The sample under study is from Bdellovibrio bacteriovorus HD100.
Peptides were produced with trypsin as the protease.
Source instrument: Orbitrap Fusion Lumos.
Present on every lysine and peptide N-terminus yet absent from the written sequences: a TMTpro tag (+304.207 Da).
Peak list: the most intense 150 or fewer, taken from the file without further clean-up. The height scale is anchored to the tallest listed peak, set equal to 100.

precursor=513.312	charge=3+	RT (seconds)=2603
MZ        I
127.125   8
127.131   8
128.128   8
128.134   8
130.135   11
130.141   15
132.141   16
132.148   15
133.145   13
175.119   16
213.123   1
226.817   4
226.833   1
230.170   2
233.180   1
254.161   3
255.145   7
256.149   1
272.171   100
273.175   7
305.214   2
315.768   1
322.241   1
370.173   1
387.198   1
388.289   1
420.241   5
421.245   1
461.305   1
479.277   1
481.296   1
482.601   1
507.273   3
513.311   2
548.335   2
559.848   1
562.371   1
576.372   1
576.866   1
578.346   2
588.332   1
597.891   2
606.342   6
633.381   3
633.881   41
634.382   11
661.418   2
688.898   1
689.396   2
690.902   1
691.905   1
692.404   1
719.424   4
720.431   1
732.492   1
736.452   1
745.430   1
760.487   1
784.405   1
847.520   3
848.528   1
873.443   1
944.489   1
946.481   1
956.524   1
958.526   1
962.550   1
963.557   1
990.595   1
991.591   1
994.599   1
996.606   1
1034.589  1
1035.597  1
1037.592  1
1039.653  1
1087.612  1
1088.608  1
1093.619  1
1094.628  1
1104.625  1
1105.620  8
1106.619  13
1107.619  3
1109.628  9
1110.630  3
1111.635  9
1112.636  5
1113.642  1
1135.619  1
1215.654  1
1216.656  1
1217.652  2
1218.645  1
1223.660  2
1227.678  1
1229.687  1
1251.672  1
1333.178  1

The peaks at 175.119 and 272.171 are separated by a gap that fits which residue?
The spacing comes out at 97.052. That corresponds to proline (P), residue mass 97.053.

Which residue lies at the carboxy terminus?
R, arginine.

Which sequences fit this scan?
* DSVIKDPR | 0.99

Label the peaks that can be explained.
272.17 is y2, 633.88 is b6++, 175.12 is y1, 132.14 is tag reporter, 130.14 is tag reporter, 132.15 is tag reporter, 133.15 is tag reporter, 634.38 is b6++ M+1, 130.14 is tag reporter, 128.13 is tag reporter, 127.13 is tag reporter, 127.13 is tag reporter, 128.13 is tag reporter, 255.15 is y2-NH3, 273.18 is y2 M+1, 606.34 is b3, 420.24 is b1, 719.42 is b4, 254.16 is y2-H2O, 507.27 is b2, 548.34 is internal KD, 305.21 is tag ion, 513.31 is precursor+++, 661.42 is internal IKD, 578.35 is a3, 576.37 is b5++, 720.43 is b4 M+1, 256.15 is y2-NH3 M+1, 760.49 is internal VIKD, 588.33 is b3-H2O, 732.49 is internal SVIK, 370.17 is y3-NH3, 479.28 is a2, 421.25 is b1 M+1, 559.85 is y7++, 387.20 is y3

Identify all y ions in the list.
y1, y2, y3 and y7.